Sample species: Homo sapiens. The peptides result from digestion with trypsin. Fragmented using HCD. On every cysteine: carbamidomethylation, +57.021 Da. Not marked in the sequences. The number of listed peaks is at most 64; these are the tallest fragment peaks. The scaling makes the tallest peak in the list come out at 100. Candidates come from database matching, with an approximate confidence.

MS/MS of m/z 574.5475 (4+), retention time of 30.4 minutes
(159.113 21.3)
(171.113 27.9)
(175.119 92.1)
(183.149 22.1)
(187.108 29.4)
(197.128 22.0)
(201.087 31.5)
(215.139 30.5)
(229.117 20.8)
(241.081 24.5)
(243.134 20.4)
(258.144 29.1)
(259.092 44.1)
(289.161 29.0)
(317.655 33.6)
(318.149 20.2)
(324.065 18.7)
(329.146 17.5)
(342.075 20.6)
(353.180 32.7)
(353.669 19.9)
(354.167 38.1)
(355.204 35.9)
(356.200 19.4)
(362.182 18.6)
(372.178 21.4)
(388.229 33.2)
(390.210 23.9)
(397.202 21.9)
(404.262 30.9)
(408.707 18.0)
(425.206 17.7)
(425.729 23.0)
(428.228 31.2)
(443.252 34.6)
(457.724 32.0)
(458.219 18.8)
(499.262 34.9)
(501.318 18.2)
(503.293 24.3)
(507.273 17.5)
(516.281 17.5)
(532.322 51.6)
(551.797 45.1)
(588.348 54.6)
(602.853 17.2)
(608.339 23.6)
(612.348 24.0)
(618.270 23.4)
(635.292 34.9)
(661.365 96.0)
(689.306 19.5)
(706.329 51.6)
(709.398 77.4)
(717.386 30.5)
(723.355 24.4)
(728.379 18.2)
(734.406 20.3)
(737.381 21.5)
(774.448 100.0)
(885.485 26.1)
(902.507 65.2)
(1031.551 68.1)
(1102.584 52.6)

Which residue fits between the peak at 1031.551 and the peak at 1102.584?
Subtraction gives 71.033, which matches the residue mass of alanine (A) (71.037).

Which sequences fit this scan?
[Carbamyl]-QKHSQAVEELAEQLEQTKR (near certain)

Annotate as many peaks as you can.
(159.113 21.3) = unassigned
(171.113 27.9) = int(AV)
(175.119 92.1) = y1
(183.149 22.1) = unassigned
(187.108 29.4) = unassigned
(197.128 22.0) = unassigned
(201.087 31.5) = int(AE)
(215.139 30.5) = int(EL-CO)
(229.117 20.8) = int(VE)
(241.081 24.5) = int(EE-H2O)
(243.134 20.4) = int(EL)
(258.144 29.1) = unassigned
(259.092 44.1) = int(EE)
(289.161 29.0) = unassigned
(317.655 33.6) = b5-H2O^2
(318.149 20.2) = b5-NH3^2
(324.065 18.7) = unassigned
(329.146 17.5) = int(AEQ)
(342.075 20.6) = unassigned
(353.180 32.7) = unassigned
(353.669 19.9) = b6-NH3^2
(354.167 38.1) = int(EEL-H2O)
(355.204 35.9) = unassigned
(356.200 19.4) = unassigned
(362.182 18.6) = b6^2
(372.178 21.4) = int(EEL)
(388.229 33.2) = unassigned
(390.210 23.9) = unassigned
(397.202 21.9) = unassigned
(404.262 30.9) = y3
(408.707 18.0) = unassigned
(425.206 17.7) = unassigned
(425.729 23.0) = unassigned
(428.228 31.2) = unassigned
(443.252 34.6) = unassigned
(457.724 32.0) = unassigned
(458.219 18.8) = unassigned
(499.262 34.9) = unassigned
(501.318 18.2) = unassigned
(503.293 24.3) = unassigned
(507.273 17.5) = y8-H2O^2
(516.281 17.5) = y8^2
(532.322 51.6) = y4
(551.797 45.1) = y9^2
(588.348 54.6) = unassigned
(602.853 17.2) = unassigned
(608.339 23.6) = y10^2
(612.348 24.0) = unassigned
(618.270 23.4) = unassigned
(635.292 34.9) = b5-NH3
(661.365 96.0) = y5
(689.306 19.5) = unassigned
(706.329 51.6) = b6-NH3
(709.398 77.4) = unassigned
(717.386 30.5) = unassigned
(723.355 24.4) = b6
(728.379 18.2) = y12-H2O^2
(734.406 20.3) = unassigned
(737.381 21.5) = y12^2
(774.448 100.0) = y6
(885.485 26.1) = y7-NH3
(902.507 65.2) = y7
(1031.551 68.1) = y8
(1102.584 52.6) = y9